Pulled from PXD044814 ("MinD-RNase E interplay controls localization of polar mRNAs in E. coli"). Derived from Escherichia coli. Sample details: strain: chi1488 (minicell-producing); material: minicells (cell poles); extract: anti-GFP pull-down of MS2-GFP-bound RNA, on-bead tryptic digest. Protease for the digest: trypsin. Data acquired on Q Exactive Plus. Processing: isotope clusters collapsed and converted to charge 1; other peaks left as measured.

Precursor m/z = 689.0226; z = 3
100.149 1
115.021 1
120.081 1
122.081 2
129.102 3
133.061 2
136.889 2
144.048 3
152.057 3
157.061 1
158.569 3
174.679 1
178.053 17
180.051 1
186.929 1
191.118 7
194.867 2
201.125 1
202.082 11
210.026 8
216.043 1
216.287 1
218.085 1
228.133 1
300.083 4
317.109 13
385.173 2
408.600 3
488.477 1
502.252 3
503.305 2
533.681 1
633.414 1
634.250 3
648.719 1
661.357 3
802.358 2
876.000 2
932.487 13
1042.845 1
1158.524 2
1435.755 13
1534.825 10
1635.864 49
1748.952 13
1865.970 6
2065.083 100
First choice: SNDLTVNC[Carbamidomethyl]LTGKKLTNMR (high, 90%)
Modified residues: carbamidomethylation on C8 | Precursor error: +0.2 ppm | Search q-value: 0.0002 | Neutral mass: 2064.046 Da
Annotated peaks: {"201.13": "internal-TV", "202.08": "b2", "300.08": "b3-NH3", "317.11": "b3", "661.36": "y11++", "932.49": "y16++", "1435.76": "y12", "1534.83": "y13", "1635.86": "y14", "1748.95": "y15"}